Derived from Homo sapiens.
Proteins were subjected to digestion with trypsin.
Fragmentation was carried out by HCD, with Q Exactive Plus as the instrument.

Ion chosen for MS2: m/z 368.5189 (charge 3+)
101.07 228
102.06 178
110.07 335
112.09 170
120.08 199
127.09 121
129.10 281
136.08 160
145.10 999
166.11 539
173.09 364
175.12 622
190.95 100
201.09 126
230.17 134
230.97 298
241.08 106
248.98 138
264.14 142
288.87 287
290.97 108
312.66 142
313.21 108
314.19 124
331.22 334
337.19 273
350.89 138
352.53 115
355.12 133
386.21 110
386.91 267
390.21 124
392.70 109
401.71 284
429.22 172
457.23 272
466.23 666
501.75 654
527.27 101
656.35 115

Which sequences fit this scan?
TAEENLDRR
Probability: 99%

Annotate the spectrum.
imm. E (102.06) | imm. R-NH3 (112.09) | a2 (145.10) | y2^2 (166.11) | b2 (173.09) | y1 (175.12) | internal AE (201.09) | y2-H2O (313.21) | y2-NH3 (314.19) | y2 (331.22) | y5^2 (337.19) | y6-H2O^2 (392.70) | y6^2 (401.71) | y3-NH3 (429.22) | y7-H2O^2 (457.23) | y7^2 (466.23) | y8^2 (501.75) | y5-NH3 (656.35)

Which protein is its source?
Glycerol-3-phosphate dehydrogenase, mitochondrial (GPD2, P43304), residues 707 to 715.

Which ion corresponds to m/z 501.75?
Assignment for m/z 501.75: y8^2, i.e. the last 8 residues (AEENLDRR), charge 2+.

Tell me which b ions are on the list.
b2.